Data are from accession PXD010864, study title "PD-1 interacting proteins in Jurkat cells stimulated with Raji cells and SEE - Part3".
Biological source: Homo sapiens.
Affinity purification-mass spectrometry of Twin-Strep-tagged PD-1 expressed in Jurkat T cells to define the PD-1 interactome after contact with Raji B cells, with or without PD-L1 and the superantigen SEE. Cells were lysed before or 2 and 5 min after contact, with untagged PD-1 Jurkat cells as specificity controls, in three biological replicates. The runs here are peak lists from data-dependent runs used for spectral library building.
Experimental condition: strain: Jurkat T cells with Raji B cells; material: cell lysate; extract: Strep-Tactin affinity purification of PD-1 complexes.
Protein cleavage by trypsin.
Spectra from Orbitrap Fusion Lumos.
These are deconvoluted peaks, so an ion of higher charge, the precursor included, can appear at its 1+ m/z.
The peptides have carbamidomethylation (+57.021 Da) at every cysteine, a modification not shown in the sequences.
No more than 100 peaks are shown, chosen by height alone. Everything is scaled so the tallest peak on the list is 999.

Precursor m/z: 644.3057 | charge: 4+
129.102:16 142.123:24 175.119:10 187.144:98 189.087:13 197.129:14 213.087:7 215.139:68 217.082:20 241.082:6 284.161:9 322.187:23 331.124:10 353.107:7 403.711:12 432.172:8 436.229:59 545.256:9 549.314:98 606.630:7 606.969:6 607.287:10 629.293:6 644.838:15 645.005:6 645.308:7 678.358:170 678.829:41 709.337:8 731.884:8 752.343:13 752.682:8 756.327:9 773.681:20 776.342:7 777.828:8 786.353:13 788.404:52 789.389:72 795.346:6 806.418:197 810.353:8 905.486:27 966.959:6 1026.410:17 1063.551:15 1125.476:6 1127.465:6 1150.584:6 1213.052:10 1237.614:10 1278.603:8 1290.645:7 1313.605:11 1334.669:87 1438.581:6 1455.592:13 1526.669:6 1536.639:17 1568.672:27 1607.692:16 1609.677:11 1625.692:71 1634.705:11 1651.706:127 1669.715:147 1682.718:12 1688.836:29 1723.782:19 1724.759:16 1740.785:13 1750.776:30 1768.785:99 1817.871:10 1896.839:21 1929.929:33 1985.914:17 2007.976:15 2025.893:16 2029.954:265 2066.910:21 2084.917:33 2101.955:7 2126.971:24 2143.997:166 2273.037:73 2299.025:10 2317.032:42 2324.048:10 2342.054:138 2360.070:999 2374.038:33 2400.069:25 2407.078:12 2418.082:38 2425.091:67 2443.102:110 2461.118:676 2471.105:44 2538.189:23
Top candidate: ITSENPDEGFKPSSGTVQELNFR with a sodium ion in place of a proton (+21.982 Da) (unlocalised)
Match probability: 0.90
Observed mass: 2573.194 Da
Ions assigned: 2360.070 (y(21)); 2461.118 (y(22)); 2029.954 (y(18)); 806.418 (y(6)); 678.358 (y(5)); 2143.997 (y(19)); 1669.715 (b(16)); 2342.054 (y(21)-H2O); 1651.706 (b(16)-H2O); 2443.102 (y(22)-H2O); 1768.785 (b(17)); 549.314 (y(4)); 187.144 (a(2)); 1334.669 (y(12)); 2273.037 (y(20)); 789.389 (y(6)-NH3); 215.139 (b(2)); 436.229 (y(3)); 788.404 (y(6)-H2O); 1750.776 (b(17)-H2O); 905.486 (y(7)); 1568.672 (b(15)); 2400.069 (b(22)); 2126.971 (y(19)-NH3); 322.187 (y(2)); 1896.839 (b(18)); 217.082 (internal SE); 2025.893 (b(19)); 1063.551 (y(9)); 197.129 (b(2)-H2O); 189.087 (internal TS); 403.711 (y(6)^2); 1237.614 (y(11)); 331.124 (internal SEN); 175.119 (y(1)); 1817.871 (y(16)); 756.327 (b(14)^2); 545.256 (b(5)); 284.161 (b(3)-H2O); 432.172 (internal TSEN); 731.884 (y(13)^2); 606.630 (y(16)^3); 213.087 (internal PD); 606.969 (y(16)^3 iso1); 966.959 (y(17)^2); 1150.584 (y(10))